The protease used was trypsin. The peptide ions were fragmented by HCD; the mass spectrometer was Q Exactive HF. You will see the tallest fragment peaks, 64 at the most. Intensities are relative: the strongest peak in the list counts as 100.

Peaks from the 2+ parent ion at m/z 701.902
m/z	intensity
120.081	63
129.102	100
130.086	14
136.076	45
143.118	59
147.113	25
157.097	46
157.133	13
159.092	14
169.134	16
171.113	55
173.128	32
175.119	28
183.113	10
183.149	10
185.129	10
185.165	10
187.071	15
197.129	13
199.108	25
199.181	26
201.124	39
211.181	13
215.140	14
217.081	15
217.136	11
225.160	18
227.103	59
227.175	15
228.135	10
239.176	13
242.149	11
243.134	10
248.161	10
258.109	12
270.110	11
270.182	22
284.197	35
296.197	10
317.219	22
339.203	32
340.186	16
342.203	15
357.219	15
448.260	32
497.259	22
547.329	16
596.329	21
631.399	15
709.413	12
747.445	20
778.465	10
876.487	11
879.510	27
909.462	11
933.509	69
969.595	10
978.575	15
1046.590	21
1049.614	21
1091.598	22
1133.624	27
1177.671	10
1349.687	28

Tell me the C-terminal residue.
K (lysine).

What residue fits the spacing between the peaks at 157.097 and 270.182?
Taking the difference yields 113.085, in agreement with leucine or isoleucine (L/I), residue mass 113.084.

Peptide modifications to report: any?
Nope.

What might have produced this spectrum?
GVLSLGESLVMGLK (secure, 99%)

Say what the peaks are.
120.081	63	unassigned
129.102	100	a2
130.086	14	y1-NH3
136.076	45	unassigned
143.118	59	unassigned
147.113	25	y1
157.097	46	b2
157.133	13	unassigned
159.092	14	unassigned
169.134	16	unassigned
171.113	55	unassigned
173.128	32	unassigned
175.119	28	unassigned
183.113	10	unassigned
183.149	10	unassigned
185.129	10	unassigned
185.165	10	unassigned
187.071	15	unassigned
197.129	13	unassigned
199.108	25	unassigned
199.181	26	unassigned
201.124	39	unassigned
211.181	13	unassigned
215.140	14	unassigned
217.081	15	unassigned
217.136	11	unassigned
225.160	18	unassigned
227.103	59	unassigned
227.175	15	unassigned
228.135	10	unassigned
239.176	13	unassigned
242.149	11	unassigned
243.134	10	unassigned
248.161	10	unassigned
258.109	12	unassigned
270.110	11	unassigned
270.182	22	b3
284.197	35	unassigned
296.197	10	unassigned
317.219	22	y3
339.203	32	b4-H2O
340.186	16	unassigned
342.203	15	unassigned
357.219	15	unassigned
448.260	32	y4
497.259	22	unassigned
547.329	16	y5
596.329	21	unassigned
631.399	15	unassigned
709.413	12	unassigned
747.445	20	y7
778.465	10	unassigned
876.487	11	y8
879.510	27	unassigned
909.462	11	unassigned
933.509	69	y9
969.595	10	unassigned
978.575	15	unassigned
1046.590	21	y10
1049.614	21	unassigned
1091.598	22	unassigned
1133.624	27	y11
1177.671	10	unassigned
1349.687	28	unassigned

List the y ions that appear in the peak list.
y1, y3, y4, y5, y7, y8, y9, y10 and y11.

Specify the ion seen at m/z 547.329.
m/z 547.329 is identified as y5, representing the last 5 residues (VMGLK), charge 1+.